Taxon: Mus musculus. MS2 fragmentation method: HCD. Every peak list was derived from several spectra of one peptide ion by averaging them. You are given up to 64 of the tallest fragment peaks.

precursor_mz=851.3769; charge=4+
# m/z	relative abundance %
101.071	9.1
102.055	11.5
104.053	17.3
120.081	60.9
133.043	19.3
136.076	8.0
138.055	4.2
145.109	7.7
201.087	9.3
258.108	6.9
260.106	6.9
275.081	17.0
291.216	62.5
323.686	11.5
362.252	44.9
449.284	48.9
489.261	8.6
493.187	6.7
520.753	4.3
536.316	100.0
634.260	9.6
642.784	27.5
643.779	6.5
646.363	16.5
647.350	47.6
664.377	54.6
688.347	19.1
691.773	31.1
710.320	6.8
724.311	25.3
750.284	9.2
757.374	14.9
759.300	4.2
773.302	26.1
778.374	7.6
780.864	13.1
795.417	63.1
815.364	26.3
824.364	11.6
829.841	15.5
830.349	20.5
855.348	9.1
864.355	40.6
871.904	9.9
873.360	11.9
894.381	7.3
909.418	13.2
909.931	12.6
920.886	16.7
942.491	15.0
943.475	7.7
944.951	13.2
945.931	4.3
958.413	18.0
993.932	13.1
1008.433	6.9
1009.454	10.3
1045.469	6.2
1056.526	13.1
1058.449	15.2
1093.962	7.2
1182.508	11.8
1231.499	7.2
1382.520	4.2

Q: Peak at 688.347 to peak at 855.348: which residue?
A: Between the peaks lies a gap of 167.001, matching serine (S) with phosphorylation, for which the residue mass is 166.998.

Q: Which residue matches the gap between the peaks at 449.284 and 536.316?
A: Between the peaks lies a gap of 87.032, matching serine (S), for which the residue mass is 87.032.

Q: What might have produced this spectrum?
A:
  [iTRAQ4plex]-RGTGGDS[Phospho]GPEEDYLSLGAEAC[Carbamidomethyl]NFMQSSAK[iTRAQ4plex]: highly likely

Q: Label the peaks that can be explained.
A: 101.071 [immonium Q] | 102.055 [immonium E] | 104.053 [immonium M] | 120.081 [immonium F] | 133.043 [immonium C(cam)] | 136.076 [immonium Y] | 145.109 [whole tag] | 201.087 [int(AE)] | 258.108 [int(GAE)] | 260.106 [int(MQ)] | 275.081 [int(C[Carbamidomethyl]N)] | 291.216 [y1+] | 323.686 [y5-H2O++] | 362.252 [y2+] | 449.284 [y3+] | 493.187 [int(AC[Carbamidomethyl]NF)] | 520.753 [b10-H3PO4++] | 536.316 [y4+] | 634.260 [b11++] | 642.784 [b12-H3PO4++] | 646.363 [y5-H2O+] | 647.350 [y5-NH3+] | 664.377 [y5+] | 688.347 [b6+] | 691.773 [b12++] | 724.311 [b13-H3PO4++] | 757.374 [b7-H3PO4+] | 773.302 [b13++] | 780.864 [b14-H3PO4++] | 795.417 [y6+] | 824.364 [b15-H3PO4++] | 829.841 [b14++] | 830.349 [b14++ iso1] | 855.348 [b7+] | 864.355 [b15-H2O++] | 873.360 [b15++] | 909.418 [b17-H3PO4++] | 909.931 [b17-H3PO4++ iso1] | 920.886 [b16-H2O++] | 942.491 [y7+] | 944.951 [b18-H3PO4++] | 958.413 [b17++] | 993.932 [b18++] | 1056.526 [y8+] | 1058.449 [b19++] | 1093.962 [b20++] | 1382.520 [b12+]